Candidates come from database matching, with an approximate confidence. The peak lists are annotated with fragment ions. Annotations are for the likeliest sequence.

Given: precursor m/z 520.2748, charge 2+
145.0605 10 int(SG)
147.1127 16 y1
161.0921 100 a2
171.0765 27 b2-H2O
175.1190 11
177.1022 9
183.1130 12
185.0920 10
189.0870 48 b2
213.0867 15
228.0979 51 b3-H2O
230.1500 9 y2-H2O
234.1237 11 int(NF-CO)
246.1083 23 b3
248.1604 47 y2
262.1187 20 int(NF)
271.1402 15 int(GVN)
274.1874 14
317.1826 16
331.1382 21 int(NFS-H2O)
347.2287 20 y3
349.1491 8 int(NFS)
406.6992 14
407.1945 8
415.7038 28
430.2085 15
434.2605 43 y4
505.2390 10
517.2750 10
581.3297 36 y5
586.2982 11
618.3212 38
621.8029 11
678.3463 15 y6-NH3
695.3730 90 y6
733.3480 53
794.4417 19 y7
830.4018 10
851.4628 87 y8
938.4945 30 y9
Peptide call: TSGVNFSVTK (99%)
Chemical formula: C45H74N12O16
Calculated monoisotopic mass: 1038.5346 Da
Cleavages seen: 9 of 9
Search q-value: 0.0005
Source protein: Transcriptional regulator, TRAP family (CD630_31580, Q184Z7)
Observed mass: 1038.535 Da
Residues whose order the peaks leave open: none

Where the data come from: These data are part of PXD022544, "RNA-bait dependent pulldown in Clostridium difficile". The sample was taken from Clostridioides difficile 630. Conditions of this sample: strain: 630; material: cell lysate; extract: RNA-bait pull-down eluate (streptavidin beads). Digestion was done with trypsin. Fragmentation was carried out by HCD, with Orbitrap Fusion as the instrument.